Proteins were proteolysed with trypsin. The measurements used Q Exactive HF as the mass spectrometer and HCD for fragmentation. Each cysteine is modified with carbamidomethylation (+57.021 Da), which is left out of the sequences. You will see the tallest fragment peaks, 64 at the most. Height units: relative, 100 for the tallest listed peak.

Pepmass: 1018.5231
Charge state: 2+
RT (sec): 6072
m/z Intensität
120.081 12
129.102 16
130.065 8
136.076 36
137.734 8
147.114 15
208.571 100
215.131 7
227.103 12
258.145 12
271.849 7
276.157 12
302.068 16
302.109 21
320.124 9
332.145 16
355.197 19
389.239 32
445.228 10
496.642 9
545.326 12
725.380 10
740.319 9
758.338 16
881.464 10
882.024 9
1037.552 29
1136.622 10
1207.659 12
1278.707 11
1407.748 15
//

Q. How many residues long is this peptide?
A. Its length is 18 residues.

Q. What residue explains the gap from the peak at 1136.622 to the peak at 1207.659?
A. Observed difference: 71.037. Matching residue: alanine (A). Residue mass: 71.037.

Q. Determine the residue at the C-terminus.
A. Lysine, K.

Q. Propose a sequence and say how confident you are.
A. [Gln->pyro-Glu]-QYPEKEAAVSYLEGVIEK
Confidence in the match: 90%

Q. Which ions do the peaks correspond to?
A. 129.102 -> y(1)-H2O; 136.076 -> immonium Y; 147.114 -> y(1); 227.103 -> internal-PE; 258.145 -> y(2)-H2O; 276.157 -> y(2); 355.197 -> internal-PEK; 389.239 -> y(3); 545.326 -> y(5); 740.319 -> b(6)-H2O; 758.338 -> b(6); 881.464 -> y(16)++; 1037.552 -> y(9); 1136.622 -> y(10); 1207.659 -> y(11); 1278.707 -> y(12); 1407.748 -> y(13)

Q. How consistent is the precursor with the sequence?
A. Error in ppm: +8.2 (calculated m/z 1018.5148).